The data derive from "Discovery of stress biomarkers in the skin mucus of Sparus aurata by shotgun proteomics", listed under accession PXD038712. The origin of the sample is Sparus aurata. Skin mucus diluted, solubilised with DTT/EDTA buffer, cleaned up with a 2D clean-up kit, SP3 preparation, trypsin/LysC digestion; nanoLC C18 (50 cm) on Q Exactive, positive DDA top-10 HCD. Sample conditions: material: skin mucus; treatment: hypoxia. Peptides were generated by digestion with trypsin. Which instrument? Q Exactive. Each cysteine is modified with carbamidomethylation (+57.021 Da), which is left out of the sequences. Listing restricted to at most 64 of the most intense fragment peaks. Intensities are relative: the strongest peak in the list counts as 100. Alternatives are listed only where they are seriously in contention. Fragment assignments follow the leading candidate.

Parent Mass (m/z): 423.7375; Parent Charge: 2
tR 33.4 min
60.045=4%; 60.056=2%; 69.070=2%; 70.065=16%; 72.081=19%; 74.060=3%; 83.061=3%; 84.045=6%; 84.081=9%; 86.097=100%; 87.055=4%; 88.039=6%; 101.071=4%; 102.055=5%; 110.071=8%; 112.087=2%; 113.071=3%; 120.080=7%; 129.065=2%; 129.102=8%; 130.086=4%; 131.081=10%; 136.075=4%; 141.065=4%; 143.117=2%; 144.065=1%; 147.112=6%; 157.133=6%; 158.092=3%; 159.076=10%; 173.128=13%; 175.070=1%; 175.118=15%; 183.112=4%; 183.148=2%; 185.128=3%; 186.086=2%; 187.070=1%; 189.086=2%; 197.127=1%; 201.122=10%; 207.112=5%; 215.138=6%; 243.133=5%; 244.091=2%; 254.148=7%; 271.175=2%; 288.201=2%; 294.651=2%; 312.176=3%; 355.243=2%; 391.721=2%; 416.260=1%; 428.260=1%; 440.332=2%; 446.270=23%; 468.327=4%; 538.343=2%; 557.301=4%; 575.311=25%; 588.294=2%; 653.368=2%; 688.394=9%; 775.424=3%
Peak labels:
175.118	y1 +R
288.201	y2 +L
446.270	y4 +GT
575.311	y5 +E
688.394	y6 +L
775.424	y7 +S
159.076	b2 +AS
158.092	y1-17
271.175	y2-17
428.260	y4-18
557.301	y5-18
141.065	b2-18
254.148	b3-18
131.081	a2
173.128	int. SL-28
183.112	int. SL-18
187.070	int. EG
197.127	int. TL-18
201.122	int. SL
215.138	int. TL
243.133	int. LE
60.045	imm(S)
74.060	imm(T)
84.045	imm(E-18)
86.097	imm(L/I)
102.055	imm(E)
112.087	imm(R-17)
First choice: ASLEGTLR
Estimated probability: 99%
Other candidates: -
Formula: C35H63N11O13; Precursor error: -0.3 ppm; Matched intensity: 65%; Cleavages seen: 6 of 7